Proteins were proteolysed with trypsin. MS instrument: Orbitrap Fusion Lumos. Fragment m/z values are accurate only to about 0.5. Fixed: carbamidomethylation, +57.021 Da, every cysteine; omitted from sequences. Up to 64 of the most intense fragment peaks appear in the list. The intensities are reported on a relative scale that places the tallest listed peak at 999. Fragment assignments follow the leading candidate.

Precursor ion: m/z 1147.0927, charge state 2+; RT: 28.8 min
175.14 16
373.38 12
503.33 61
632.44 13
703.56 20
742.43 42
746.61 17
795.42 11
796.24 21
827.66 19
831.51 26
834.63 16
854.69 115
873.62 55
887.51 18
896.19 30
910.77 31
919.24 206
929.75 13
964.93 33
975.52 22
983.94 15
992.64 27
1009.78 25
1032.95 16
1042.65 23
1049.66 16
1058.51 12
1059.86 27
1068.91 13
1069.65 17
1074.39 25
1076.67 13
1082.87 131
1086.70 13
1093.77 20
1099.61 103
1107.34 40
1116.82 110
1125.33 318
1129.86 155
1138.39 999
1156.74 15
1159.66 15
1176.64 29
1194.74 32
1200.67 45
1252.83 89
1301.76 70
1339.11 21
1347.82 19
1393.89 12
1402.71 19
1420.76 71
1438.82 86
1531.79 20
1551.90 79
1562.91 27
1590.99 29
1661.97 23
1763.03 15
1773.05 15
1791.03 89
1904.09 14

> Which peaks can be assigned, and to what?
* 503.33 = y4+
* 632.44 = y5+ +E
* 873.62 = y8+ +AVA
* 1099.61 = y10+ +PE
* 1200.67 = y11+ +T
* 1301.76 = y12+ +T
* 1438.82 = y13+ +H
* 1551.90 = y14+ +L
* 854.69 = y15++ +R
* 919.24 = y16++ +E
* 1082.87 = y19++ +VVE
* 742.43 = b6+
* 992.64 = b8+ +LH
* 1194.74 = b10+ +TT
* 1590.99 = b14+
* 1661.97 = b15+ +A
* 831.51 = b15++
* 1791.03 = b16+ +E
* 896.19 = b16++
* 1904.09 = b17+ +L
* 1009.78 = b18++ +N
* 975.52 = b8-NH3+
* 1176.64 = b10-H2O+
* 1562.91 = a14+
* 1138.39 = prec-H2O++

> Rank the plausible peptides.
EVVEERLHTTPEAVAELNTR [99%]

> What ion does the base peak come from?
m/z 1138.39 is due to prec-H2O++, that is, the whole peptide after loss of water.

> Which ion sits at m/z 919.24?
The annotation at m/z 919.24 is y16++, which stands for the last 16 residues (ERLHTTPEAVAELNTR), charge 2+.